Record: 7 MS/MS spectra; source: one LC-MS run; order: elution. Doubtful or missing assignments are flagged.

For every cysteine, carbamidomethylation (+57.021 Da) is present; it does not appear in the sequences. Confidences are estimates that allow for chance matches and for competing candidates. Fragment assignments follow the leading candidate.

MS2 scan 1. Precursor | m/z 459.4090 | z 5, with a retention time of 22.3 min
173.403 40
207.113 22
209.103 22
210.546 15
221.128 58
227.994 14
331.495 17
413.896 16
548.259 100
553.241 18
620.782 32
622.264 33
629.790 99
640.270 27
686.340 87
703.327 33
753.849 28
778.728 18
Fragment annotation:
| m/z | ion |
|---|---|
| 548.259 | y9^2 |
| 629.790 | y10^2 |
| 686.340 | y5 |
| 622.264 | b6-H2O |
| 703.327 | y11^2 |
| 620.782 | y10-H2O^2 |
| 753.849 | y12^2 |
| 640.270 | b6 |
| 209.103 | b2 |
| 553.241 | b5 |
Peptide: AHNTESFTFYTGNHPHNYR
Confidence: very likely
Alternative assignments: none close

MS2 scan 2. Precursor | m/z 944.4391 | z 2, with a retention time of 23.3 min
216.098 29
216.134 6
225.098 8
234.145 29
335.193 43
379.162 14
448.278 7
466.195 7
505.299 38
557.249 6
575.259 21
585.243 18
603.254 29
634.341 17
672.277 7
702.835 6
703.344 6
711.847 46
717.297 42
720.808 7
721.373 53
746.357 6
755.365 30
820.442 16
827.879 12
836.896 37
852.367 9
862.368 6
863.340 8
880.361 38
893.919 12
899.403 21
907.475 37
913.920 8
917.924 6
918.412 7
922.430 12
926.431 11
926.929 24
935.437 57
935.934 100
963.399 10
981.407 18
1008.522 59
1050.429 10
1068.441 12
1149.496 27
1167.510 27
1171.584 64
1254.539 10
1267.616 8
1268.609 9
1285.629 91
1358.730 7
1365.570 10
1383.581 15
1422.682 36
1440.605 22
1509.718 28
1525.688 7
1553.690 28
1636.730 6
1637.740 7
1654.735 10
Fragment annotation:
| m/z | ion |
|---|---|
| 935.934 | precursor-NH3^2 |
| 1285.629 | y12 |
| 1171.584 | y11 |
| 1008.522 | y10 |
| 935.437 | precursor-H2O^2 |
| 721.373 | y7 |
| 711.847 | y13^2 |
| 335.193 | y3 |
| 717.297 | b6 |
| 880.361 | b7 |
| 505.299 | y5 |
| 836.896 | y15^2 |
| 907.475 | y9 |
| 1422.682 | y13 |
| 755.365 | y14^2 |
| 603.254 | b5 |
| 234.145 | y2 |
| 216.098 | b2 |
| 1509.718 | y14 |
| 1553.690 | b14 |
| 1167.510 | b10 |
| 1149.496 | b10-H2O |
| 1440.605 | b13 |
| 575.259 | b10-H2O^2 |
| 585.243 | b5-H2O |
| 981.407 | b8 |
| 634.341 | y6 |
| 820.442 | y8 |
| 1383.581 | b12 |
| 379.162 | b3 |
| 1068.441 | b9 |
| 893.919 | y16^2 |
| 827.879 | b15^2 |
| 1654.735 | b15 |
| 963.399 | b8-H2O |
| 1254.539 | b11 |
| 1365.570 | b12-H2O |
| 1050.429 | b9-H2O |
| 1268.609 | y12-NH3 |
| 852.367 | a7 |
| 1267.616 | y12-H2O |
| 863.340 | b7-NH3 |
| 225.098 | int. SH |
| 1637.740 | b15-H2O isotope |
| 448.278 | y4 |
| 466.195 | b4 |
| 1525.688 | a14 |
| 720.808 | b13^2 |
| 1636.730 | b15-H2O |
| 746.357 | y14-H2O^2 |
| 216.134 | y2-H2O |
Peptide: TNYSHNYTSVSEGLTSK
Confidence: near certain
Alternative assignments: none close

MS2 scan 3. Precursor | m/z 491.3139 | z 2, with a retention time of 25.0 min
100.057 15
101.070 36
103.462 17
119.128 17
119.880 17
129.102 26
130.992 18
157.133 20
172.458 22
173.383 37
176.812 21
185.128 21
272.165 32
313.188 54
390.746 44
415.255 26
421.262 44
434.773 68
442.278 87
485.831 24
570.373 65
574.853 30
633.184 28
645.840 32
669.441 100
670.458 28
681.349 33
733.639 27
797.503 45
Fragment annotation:
| m/z | ion |
|---|---|
| 669.441 | y6 |
| 442.278 | y4 |
| 434.773 | y8^2 |
| 570.373 | y5 |
| 313.188 | b3 |
| 797.503 | y7 |
| 101.070 | imm(Q) |
| 185.128 | b2 |
| 157.133 | a2 |
Peptide: LAQVKPGIR
Confidence: near certain
Alternative assignments: none close

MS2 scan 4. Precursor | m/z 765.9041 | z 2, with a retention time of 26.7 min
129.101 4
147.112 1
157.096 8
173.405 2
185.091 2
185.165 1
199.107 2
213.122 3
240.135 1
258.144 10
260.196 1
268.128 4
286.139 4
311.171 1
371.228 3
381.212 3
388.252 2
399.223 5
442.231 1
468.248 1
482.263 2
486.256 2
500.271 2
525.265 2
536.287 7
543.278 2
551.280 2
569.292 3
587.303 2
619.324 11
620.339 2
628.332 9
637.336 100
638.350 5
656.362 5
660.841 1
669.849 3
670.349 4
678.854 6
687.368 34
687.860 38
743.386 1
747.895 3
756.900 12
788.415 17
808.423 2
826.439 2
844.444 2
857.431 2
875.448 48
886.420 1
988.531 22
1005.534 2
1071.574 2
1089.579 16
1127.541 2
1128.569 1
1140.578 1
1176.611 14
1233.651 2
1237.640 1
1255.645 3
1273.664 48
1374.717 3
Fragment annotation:
| m/z | ion |
|---|---|
| 637.336 | y12^2 |
| 875.448 | y8 |
| 1273.664 | y12 |
| 687.860 | y13^2 |
| 687.368 | y6 |
| 988.531 | y9 |
| 788.415 | y7 |
| 1089.579 | y10 |
| 1176.611 | y11 |
| 756.900 | precursor-H2O^2 |
| 258.144 | b3 |
| 628.332 | y12-H2O^2 |
| 157.096 | b2 |
| 536.287 | y10-H2O^2 |
| 678.854 | y13-H2O^2 |
| 399.223 | int. PSTL |
| 638.350 | b7-H2O |
| 656.362 | b7 |
| 268.128 | int. TPS-H2O |
| 129.101 | a2 |
| 286.139 | int. TPS |
| 1255.645 | y12-H2O |
| 371.228 | y3-NH3 |
| 1374.717 | y13 |
| 525.265 | b6-H2O |
| 185.091 | int. PS |
| 587.303 | int. PSTLST |
| 543.278 | b6 |
| 388.252 | y3 |
| 857.431 | y8-H2O |
| 844.444 | b9 |
| 486.256 | y4-NH3 |
| 826.439 | b9-H2O |
| 199.107 | int. TP |
| 1071.574 | y10-H2O |
| 147.112 | y1 |
| 743.386 | b8 |
| 442.231 | b5 |
| 260.196 | y2 |
| 240.135 | b3-H2O |
Peptide: GVTPSTLSTPSDQLK
Confidence: near certain
Alternative assignments: none close

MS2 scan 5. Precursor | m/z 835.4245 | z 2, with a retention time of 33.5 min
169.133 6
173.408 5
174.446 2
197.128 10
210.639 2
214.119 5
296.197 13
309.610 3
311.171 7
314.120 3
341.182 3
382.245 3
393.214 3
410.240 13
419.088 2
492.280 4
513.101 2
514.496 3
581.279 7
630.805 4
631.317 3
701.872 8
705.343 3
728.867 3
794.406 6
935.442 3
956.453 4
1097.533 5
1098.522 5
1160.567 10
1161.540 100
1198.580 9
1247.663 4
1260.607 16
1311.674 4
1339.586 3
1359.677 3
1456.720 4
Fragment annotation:
| m/z | ion |
|---|---|
| 1161.540 | y10 |
| 1260.607 | y11 |
| 296.197 | int. PVV |
| 410.240 | b4 |
| 197.128 | int. PV |
| 581.279 | y10^2 |
| 311.171 | b3 |
| 169.133 | int. PV-CO |
| 214.119 | b2 |
| 1456.720 | y13 |
| 492.280 | b5-NH3 |
| 630.805 | y11^2 |
| 382.245 | a4 |
| 1359.677 | y12 |
| 935.442 | y8 |
| 393.214 | b4-NH3 |
| 728.867 | y13^2 |
Peptide: VNPVVPEAMCQ[Deamidated]VVAR
Confidence: likely
Alternative assignments: none close

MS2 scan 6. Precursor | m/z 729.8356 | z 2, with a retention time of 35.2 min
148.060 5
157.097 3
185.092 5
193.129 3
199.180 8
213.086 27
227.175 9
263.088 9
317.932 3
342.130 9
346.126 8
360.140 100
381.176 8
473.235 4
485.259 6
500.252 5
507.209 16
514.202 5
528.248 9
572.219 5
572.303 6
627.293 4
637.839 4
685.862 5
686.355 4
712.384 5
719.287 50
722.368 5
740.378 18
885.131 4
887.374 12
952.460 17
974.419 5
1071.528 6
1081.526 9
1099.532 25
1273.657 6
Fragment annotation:
| m/z | ion |
|---|---|
| 360.140 | y3 |
| 719.287 | y6 |
| 213.086 | int. PD |
| 1099.532 | b10 |
| 740.378 | b7 |
| 952.460 | b9 |
| 507.209 | y4 |
| 887.374 | y8 |
| 1081.526 | b10-H2O |
| 263.088 | y2 |
| 342.130 | y3-H2O |
| 528.248 | int. PAPDF |
| 227.175 | b2 |
| 199.180 | a2 |
| 381.176 | int. PAPD |
| 346.126 | int. EES |
| 485.259 | b4 |
| 712.384 | a7 |
| 722.368 | b7-H2O |
| 148.060 | y1 |
| 974.419 | y9 |
| 185.092 | int. SP |
| 157.097 | int. SP-CO |
Peptide: LIEESPAPDFPDE
Confidence: near certain
Alternative assignments: none close

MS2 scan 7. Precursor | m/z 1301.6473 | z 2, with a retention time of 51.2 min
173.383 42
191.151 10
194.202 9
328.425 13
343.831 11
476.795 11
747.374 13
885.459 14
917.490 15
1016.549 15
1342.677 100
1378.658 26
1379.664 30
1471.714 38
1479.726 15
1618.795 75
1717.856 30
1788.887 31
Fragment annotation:
| m/z | ion |
|---|---|
| 1342.677 | y12 |
| 1618.795 | y14 |
| 1471.714 | b13 |
| 1788.887 | y16 |
| 1717.856 | y15 |
| 917.490 | y8 |
| 1016.549 | y9 |
| 885.459 | b8 |
| 747.374 | y6 |
Peptide: ILDGTQWAVFEPNDVGLWEGVTR
Confidence: very likely
Alternative assignments: none close

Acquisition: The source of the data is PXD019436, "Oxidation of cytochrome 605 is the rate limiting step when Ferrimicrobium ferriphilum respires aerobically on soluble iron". Biological source: Ferrimicrobium acidiphilum DSM 19497. Recorded for this sample: strain: DSM 19497; material: cells. The digest was prepared with trypsin. Instrument = Orbitrap Fusion; fragmentation = HCD.